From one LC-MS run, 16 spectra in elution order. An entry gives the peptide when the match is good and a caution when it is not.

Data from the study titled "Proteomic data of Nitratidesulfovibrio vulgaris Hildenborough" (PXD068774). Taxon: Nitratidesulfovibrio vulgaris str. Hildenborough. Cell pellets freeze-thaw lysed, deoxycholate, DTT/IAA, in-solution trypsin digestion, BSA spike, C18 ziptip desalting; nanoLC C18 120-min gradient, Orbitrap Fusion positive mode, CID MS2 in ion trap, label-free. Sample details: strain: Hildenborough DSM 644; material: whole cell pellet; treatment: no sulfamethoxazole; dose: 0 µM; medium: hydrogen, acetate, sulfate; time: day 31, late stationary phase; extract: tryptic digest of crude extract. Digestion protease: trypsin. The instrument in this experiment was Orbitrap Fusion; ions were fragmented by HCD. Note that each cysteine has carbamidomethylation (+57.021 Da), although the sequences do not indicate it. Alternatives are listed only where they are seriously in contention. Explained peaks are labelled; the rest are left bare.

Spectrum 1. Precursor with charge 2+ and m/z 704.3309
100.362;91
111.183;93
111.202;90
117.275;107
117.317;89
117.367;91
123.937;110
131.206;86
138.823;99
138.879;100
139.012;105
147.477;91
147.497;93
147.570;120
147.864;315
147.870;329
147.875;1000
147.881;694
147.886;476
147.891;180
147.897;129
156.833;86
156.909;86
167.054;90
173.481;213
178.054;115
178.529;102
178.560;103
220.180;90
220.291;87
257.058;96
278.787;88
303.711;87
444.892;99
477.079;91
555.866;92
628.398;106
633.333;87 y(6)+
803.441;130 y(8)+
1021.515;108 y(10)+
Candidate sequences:
#1 EADASMVAVNASSR (60%)
Observed mass: 1406.647 Da

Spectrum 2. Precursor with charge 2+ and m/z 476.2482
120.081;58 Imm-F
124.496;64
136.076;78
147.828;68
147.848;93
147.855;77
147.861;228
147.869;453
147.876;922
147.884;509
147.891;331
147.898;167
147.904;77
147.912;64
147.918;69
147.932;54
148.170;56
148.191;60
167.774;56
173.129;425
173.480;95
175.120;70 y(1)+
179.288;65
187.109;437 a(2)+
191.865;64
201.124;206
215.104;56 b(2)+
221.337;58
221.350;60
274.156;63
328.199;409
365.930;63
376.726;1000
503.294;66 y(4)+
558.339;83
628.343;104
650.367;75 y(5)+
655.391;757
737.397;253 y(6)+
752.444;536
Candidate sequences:
#1 DVSFTVQR (90%)
Theoretical neutral mass: 950.4821 Da
Matched intensity: 12%
Cleavages seen: 4 of 7
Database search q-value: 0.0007
Taxon: Nitratidesulfovibrio vulgaris
Observed mass: 950.482 Da
Residues the ladder does not order: D1-V2, T5-Q7

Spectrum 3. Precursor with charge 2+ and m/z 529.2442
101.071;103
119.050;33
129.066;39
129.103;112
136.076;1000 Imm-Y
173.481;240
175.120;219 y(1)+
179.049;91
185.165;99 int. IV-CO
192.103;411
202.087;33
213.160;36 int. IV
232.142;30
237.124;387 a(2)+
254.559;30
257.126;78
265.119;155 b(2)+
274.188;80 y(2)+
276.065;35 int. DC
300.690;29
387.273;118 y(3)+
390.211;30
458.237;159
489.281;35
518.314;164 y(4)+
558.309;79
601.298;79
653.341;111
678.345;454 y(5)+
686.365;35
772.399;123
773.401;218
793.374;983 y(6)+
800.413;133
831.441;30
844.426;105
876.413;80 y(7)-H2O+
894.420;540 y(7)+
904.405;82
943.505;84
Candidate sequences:
#1 YTDCMIVR (99%)
Theoretical neutral mass: 1056.4732 Da
Matched intensity: 63%
Cleavages seen: 7 of 7
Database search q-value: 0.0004
Taxon: Nitratidesulfovibrio vulgaris
Observed mass: 1056.474 Da
Residues the ladder does not order: none

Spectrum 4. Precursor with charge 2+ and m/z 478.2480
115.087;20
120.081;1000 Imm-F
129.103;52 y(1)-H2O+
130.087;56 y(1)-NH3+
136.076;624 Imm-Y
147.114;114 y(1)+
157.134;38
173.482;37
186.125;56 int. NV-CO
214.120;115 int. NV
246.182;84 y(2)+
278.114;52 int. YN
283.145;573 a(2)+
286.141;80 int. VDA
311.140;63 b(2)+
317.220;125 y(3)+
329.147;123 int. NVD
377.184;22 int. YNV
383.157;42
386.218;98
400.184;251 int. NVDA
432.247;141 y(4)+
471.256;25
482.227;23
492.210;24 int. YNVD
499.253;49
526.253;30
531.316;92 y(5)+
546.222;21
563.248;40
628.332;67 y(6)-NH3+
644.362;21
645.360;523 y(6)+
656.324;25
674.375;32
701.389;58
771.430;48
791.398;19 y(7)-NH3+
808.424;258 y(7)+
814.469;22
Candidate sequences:
#1 FYNVDAVK (99%)
Theoretical neutral mass: 954.4811 Da
Matched intensity: 88%
Cleavages seen: 7 of 7
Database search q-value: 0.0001
Taxon: Nitratidesulfovibrio vulgaris
Observed mass: 954.481 Da
Residues the ladder does not order: none
Probably co-isolated: AALGTGPELK/2 at m/z 478.77, with b(6)+ = 471.256; y(6)+ = 644.362; y(7)+ = 701.389; y(8)+ = 814.469

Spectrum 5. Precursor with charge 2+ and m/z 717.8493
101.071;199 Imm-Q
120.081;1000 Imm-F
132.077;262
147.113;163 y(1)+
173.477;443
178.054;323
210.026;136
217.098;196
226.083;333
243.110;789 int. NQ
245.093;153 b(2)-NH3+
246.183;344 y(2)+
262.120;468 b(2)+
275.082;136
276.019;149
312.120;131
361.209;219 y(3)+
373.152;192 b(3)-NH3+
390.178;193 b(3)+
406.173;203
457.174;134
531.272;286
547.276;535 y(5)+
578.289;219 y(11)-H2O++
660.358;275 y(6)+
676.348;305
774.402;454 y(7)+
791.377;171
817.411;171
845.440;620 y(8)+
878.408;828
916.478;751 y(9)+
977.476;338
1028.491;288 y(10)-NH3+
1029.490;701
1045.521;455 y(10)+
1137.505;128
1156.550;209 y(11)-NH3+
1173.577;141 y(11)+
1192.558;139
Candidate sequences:
#1 FNQEAANLGEDVK (99%)
Theoretical neutral mass: 1433.6787 Da
Matched intensity: 58%
Cleavages seen: 10 of 12
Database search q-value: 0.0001
Taxon: Nitratidesulfovibrio vulgaris
Observed mass: 1433.684 Da
Residues the ladder does not order: F1-N2, G9-E10

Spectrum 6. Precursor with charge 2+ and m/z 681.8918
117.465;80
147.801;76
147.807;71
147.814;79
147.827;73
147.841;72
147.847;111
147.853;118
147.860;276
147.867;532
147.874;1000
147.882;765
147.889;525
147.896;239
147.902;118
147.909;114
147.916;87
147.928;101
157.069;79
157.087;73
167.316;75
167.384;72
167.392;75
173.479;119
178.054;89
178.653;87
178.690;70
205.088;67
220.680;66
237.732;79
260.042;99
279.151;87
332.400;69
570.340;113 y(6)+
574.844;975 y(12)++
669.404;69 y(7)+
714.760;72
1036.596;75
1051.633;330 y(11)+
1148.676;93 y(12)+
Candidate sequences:
#1 DVPPATLVAGVPAR (90%)
Theoretical neutral mass: 1361.7667 Da
Matched intensity: 21%
Cleavages seen: 4 of 13
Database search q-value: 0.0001
Taxon: Nitratidesulfovibrio vulgaris
Observed mass: 1361.769 Da
Residues the ladder does not order: D1-V2, P4-L7, A9-R14

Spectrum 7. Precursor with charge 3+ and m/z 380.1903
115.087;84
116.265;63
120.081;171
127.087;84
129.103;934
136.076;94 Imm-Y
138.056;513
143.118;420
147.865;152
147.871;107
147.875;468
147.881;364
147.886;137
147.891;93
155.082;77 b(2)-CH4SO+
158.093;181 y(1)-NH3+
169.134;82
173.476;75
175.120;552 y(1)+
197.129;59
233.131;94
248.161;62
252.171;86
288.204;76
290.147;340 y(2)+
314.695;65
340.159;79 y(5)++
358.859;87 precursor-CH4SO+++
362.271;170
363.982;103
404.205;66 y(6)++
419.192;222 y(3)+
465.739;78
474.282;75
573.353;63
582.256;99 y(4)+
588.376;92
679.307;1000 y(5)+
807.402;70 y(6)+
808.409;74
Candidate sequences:
#1 AM[Oxidation]LKPYEDR (99%)
Theoretical neutral mass: 1137.5488 Da
Matched intensity: 37%
Cleavages seen: 6 of 8
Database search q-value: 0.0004
Taxon: Nitratidesulfovibrio vulgaris
Observed mass: 1137.549 Da
Residues the ladder does not order: A1-L3

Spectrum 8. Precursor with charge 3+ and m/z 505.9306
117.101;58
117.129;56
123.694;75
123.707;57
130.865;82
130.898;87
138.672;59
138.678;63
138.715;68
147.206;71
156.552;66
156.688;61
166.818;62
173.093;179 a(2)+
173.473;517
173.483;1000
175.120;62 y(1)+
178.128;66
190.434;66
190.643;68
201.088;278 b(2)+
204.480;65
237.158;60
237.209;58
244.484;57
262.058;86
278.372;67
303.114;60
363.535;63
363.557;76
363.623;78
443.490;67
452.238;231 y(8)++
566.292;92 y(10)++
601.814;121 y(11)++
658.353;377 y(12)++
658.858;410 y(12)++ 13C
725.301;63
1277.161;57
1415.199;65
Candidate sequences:
#1 AELALDSGREDLAR (90%)
Theoretical neutral mass: 1514.7689 Da
Matched intensity: 33%
Cleavages seen: 5 of 13
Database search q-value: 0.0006
Taxon: Nitratidesulfovibrio vulgaris
Observed mass: 1514.770 Da
Residues the ladder does not order: A1-E2, L5-D6, S7-A13

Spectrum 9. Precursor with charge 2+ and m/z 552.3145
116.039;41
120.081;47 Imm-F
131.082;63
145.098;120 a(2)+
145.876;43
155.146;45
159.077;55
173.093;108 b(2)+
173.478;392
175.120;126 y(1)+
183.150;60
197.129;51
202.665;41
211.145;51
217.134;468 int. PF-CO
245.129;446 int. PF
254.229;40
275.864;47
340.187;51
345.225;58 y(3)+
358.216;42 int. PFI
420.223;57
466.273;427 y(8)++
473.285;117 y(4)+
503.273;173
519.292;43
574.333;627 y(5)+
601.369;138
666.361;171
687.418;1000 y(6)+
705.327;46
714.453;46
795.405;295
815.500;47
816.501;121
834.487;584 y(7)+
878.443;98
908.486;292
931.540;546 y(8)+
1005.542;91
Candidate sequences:
#1 ATPFITQGLR (99%)
Theoretical neutral mass: 1102.6135 Da
Matched intensity: 64%
Cleavages seen: 7 of 9
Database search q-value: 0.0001
Taxon: Nitratidesulfovibrio vulgaris
Observed mass: 1102.614 Da
Residues the ladder does not order: A1-T2, G8-L9
Probably co-isolated: VPLEFVGTSR/2 at m/z 552.81, with b(2)+ = 197.129; y(4)+ = 420.223; y(5)+ = 519.292; y(6)+ = 666.361; y(7)+ = 795.405; y(8)+ = 908.486; y(9)+ = 1005.542

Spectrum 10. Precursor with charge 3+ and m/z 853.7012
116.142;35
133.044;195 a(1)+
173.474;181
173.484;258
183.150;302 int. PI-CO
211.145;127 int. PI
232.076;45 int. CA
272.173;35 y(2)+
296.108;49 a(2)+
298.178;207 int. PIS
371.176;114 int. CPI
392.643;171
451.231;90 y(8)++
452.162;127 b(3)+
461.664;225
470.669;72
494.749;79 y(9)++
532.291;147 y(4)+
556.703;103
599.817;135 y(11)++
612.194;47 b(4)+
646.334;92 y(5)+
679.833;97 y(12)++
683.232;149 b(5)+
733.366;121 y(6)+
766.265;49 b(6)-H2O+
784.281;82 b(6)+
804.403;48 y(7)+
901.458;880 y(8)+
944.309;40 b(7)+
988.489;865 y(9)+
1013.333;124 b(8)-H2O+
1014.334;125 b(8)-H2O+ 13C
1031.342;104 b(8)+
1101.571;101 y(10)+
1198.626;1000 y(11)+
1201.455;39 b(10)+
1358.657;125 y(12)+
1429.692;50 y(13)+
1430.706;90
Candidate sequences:
#1 CYQCATCSVACPISPASNPYPR (99%)
Theoretical neutral mass: 2558.0811 Da
Matched intensity: 84%
Cleavages seen: 17 of 21
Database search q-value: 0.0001
Taxon: Nitratidesulfovibrio vulgaris
Observed mass: 2558.082 Da
Residues the ladder does not order: C1-Q3, P19-Y20, P21-R22

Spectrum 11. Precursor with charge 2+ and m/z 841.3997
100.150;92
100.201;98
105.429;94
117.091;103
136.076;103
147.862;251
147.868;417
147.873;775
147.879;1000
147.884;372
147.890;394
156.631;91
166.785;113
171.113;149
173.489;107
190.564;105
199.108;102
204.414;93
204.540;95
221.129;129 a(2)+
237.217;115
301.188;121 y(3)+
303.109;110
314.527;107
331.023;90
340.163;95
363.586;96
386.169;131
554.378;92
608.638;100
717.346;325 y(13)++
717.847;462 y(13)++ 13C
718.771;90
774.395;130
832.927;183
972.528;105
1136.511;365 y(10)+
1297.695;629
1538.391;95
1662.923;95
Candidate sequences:
#1 TFPTVDCSSCILGPK (60%)
Observed mass: 1680.785 Da
Probably co-isolated: QAGEPEVVVWGTGTPR/2 at m/z 841.93, with b(4)+ = 386.169; y(7)+ = 774.395; y(9)+ = 972.528; y(12)+ = 1297.695

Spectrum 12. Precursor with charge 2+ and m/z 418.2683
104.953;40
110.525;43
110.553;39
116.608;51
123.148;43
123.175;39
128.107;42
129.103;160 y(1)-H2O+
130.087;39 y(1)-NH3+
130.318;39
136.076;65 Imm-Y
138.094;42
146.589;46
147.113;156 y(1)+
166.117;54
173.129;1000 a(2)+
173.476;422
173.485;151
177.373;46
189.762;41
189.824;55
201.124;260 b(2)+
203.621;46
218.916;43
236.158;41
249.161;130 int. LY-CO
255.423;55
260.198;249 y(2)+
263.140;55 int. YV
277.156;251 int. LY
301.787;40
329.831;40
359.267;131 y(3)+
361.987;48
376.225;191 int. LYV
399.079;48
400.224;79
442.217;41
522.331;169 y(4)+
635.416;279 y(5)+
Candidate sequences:
#1 SLLYVLK (99%)
Theoretical neutral mass: 834.5215 Da
Matched intensity: 65%
Cleavages seen: 5 of 6
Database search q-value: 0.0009
Taxon: Nitratidesulfovibrio vulgaris
Observed mass: 834.522 Da
Residues the ladder does not order: S1-L2

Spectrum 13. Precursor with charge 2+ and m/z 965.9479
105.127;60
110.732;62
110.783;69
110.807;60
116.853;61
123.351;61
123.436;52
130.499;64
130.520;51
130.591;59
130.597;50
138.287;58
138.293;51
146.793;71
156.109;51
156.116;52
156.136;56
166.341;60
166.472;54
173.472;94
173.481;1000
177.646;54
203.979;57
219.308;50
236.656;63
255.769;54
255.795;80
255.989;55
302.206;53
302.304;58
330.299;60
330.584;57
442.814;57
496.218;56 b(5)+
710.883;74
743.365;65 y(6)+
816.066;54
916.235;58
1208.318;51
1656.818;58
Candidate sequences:
#1 [Gln->pyro-Glu]-QAQQGVDFMTVHCGLTR (60%)
Observed mass: 1929.881 Da

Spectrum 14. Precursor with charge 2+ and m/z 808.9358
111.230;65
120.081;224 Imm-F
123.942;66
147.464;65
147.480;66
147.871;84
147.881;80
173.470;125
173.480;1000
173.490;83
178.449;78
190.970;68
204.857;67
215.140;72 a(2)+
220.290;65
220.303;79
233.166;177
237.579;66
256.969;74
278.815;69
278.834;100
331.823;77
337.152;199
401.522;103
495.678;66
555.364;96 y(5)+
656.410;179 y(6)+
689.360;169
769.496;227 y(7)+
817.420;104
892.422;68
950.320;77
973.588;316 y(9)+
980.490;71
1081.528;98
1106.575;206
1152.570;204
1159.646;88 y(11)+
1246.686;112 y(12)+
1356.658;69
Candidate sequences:
#1 LEQSGEGFLTPALVR (90%)
Theoretical neutral mass: 1615.8570 Da
Matched intensity: 25%
Cleavages seen: 6 of 14
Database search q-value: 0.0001
Taxon: Nitratidesulfovibrio vulgaris
Observed mass: 1615.857 Da
Residues the ladder does not order: L1-Q3, G5-E6, G7-F8, P11-R15
Probably co-isolated: FIGFATYQTDANLR/2 at m/z 808.91, with y(6)+ = 689.360; y(7)+ = 817.420; y(8)+ = 980.490; y(9)+ = 1081.528; y(10)+ = 1152.570; y(12)+ = 1356.658

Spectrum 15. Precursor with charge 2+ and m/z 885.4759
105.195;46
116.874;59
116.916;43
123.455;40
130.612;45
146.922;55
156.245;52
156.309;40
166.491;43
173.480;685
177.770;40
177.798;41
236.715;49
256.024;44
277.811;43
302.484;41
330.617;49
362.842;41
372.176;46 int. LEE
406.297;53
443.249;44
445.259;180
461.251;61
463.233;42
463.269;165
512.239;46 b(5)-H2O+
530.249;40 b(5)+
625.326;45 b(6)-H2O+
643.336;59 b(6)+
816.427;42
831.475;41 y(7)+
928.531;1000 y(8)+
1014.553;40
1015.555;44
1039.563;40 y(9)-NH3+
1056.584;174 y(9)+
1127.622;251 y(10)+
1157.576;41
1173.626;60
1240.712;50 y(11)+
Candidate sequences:
#1 SALEELAQPPVFEALR (90%)
Theoretical neutral mass: 1768.9359 Da
Matched intensity: 45%
Cleavages seen: 5 of 15
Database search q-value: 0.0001
Taxon: Nitratidesulfovibrio vulgaris
Observed mass: 1768.937 Da
Residues the ladder does not order: S1-E5, P10-R16

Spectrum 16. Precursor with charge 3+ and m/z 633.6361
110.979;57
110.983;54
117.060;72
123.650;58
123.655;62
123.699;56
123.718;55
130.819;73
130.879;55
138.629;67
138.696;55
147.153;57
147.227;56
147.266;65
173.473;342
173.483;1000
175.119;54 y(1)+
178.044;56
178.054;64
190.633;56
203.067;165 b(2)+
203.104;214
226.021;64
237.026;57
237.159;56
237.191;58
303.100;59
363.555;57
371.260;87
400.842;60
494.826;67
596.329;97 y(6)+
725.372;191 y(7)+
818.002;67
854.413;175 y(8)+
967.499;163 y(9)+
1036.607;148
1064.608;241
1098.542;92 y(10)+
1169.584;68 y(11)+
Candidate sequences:
#1 SDEEGVLAMLEEGGVAHR (90%)
Theoretical neutral mass: 1897.8840 Da
Matched intensity: 22%
Cleavages seen: 8 of 17
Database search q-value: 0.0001
Taxon: Nitratidesulfovibrio vulgaris
Observed mass: 1897.886 Da
Residues the ladder does not order: S1-D2, E3-L7, G13-H17